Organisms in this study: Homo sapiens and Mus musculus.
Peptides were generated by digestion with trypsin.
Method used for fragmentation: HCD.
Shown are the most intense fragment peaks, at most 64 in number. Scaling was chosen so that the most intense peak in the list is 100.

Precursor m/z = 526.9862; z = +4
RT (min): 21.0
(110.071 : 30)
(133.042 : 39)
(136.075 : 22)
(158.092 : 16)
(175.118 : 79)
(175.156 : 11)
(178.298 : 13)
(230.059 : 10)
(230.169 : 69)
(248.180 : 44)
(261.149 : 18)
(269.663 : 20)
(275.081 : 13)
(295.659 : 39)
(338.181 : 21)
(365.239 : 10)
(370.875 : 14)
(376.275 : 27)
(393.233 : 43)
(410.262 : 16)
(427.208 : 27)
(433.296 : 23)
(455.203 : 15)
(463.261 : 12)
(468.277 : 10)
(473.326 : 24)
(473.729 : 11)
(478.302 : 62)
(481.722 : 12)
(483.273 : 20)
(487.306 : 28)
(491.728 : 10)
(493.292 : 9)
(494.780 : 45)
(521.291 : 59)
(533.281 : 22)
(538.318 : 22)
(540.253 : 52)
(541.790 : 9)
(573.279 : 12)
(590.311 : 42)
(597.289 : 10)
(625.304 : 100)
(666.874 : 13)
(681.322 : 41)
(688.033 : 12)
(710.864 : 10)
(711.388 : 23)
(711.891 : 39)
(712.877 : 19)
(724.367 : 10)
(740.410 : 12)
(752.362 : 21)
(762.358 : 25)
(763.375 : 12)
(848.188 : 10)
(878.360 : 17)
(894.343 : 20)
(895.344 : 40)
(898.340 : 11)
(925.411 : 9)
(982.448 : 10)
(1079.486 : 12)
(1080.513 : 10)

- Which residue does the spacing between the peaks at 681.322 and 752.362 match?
  The separation is 71.040, consistent with alanine (A) at residue mass 71.037.

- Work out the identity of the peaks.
  imm. H = 110.071 | imm. C(cam) = 133.042 | imm. Y = 136.075 | y1-NH3+ = 158.092 | y1+ = 175.118 | whole tag = 230.169 | a1+ = 365.239 | b1+ = 393.233 | y3+ = 427.208 | internal PGYH = 455.203 | y8++ = 491.728 | a2+ = 493.292 | b2+ = 521.291 | y9++ = 540.253 | y5+ = 625.304 | b3+ = 681.322 | a4+ = 724.367 | b4+ = 752.362 | y6+ = 762.358 | y8+ = 982.448

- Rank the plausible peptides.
  [TMT6plex]-YQC[Carbamidomethyl]AC[Carbamidomethyl]NPGYHPTHDR
Conf.: 0.99

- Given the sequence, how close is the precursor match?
  The computed m/z is 526.9874; the error is therefore -2.3 ppm.

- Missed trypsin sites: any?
  Zero missed sites.

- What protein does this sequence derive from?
  Fibrillin-1 (Fbn1, Q61554, Mus musculus), residues 1180 to 1194.

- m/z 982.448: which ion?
  m/z 982.448 is identified as y8+, representing the last 8 residues (GYHPTHDR), charge 1+.